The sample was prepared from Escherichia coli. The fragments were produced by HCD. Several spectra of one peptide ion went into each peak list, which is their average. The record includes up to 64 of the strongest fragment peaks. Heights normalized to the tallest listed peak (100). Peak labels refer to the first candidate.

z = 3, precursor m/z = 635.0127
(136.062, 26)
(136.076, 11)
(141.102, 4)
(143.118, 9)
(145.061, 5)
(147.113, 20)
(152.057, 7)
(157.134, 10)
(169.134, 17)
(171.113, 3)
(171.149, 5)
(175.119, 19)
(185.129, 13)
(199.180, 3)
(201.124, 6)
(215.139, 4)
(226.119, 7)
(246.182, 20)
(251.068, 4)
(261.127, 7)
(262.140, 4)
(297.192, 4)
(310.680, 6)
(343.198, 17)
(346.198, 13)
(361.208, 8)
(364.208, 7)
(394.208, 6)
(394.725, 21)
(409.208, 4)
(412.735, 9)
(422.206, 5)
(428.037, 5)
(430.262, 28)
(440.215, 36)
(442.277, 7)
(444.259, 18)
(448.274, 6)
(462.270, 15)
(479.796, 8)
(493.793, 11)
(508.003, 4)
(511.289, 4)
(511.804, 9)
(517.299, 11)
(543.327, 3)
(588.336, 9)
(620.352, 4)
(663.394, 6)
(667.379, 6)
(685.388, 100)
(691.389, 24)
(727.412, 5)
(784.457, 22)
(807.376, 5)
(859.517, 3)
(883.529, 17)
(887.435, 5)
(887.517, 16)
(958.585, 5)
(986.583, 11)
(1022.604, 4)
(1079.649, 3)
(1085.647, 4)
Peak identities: 147.11 -> y1, 246.18 -> y2, 361.21 -> y3, 517.30 -> y5, 588.34 -> y6, 685.39 -> y7, 343.20 -> y7++, 784.46 -> y8, 883.53 -> y9, 1079.65 -> y11, 667.38 -> y7-H2O, 226.12 -> internal PAG, 297.19 -> internal KAP, 440.22 -> internal PAGVD
Proposed sequence: MS[Phospho]RVAKAPVVVPAGVDVK, very high
Modified residues: phosphorylation on S2
Elemental formula: C81H144N23O25PS
Protein: Large ribosomal subunit protein uL6 (rplF, P0AG55)
Order not fixed by the main ion series: M1-A7, P8-V9, G14-V15